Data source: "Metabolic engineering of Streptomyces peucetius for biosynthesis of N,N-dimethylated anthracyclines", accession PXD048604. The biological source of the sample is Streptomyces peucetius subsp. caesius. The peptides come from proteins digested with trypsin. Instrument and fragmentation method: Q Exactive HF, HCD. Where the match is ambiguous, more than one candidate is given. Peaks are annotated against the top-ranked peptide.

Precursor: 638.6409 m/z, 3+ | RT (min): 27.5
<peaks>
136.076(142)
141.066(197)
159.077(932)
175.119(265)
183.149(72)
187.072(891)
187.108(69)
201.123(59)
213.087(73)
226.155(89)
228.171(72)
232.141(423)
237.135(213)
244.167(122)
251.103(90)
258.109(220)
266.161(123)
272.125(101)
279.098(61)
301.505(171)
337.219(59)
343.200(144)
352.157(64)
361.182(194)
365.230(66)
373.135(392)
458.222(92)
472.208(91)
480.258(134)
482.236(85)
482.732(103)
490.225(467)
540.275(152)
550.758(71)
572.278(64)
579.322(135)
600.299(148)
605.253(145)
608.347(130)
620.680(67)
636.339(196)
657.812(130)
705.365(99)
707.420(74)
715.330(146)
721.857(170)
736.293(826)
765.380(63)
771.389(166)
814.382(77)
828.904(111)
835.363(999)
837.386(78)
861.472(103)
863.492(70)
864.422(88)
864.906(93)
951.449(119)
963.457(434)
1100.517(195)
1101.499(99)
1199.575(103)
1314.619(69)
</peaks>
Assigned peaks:
835.363: y7+
159.077: a2+
187.072: b2+
736.293: y6+
490.225: y4+
963.457: y8+
232.141: y2+
373.135: b4+
175.119: y1+
258.109: b3+
237.135: int. VH
1100.517: y9+
361.182: y3+
721.857: y12++
771.389: y13++
540.275: b10++
600.299: b6+
715.330: b7+
605.253: y5+
343.200: int. DVK
480.258: int. KDVH
657.812: y11++
266.161: int. HK
951.449: b9+
828.904: y14++
1199.575: y10+
458.222: int. DVKD
472.208: b5+
864.422: y15++
482.236: y8++
228.171: int. VK
550.758: y9++
1314.619: y11+
365.230: int. VHK
Best match: DAADVKDVHKVMDEEGR, 99%
Mods: none
Formula: C78H128N24O30S
Matched intensity: 76%
Precursor neutral mass: 1912.901 Da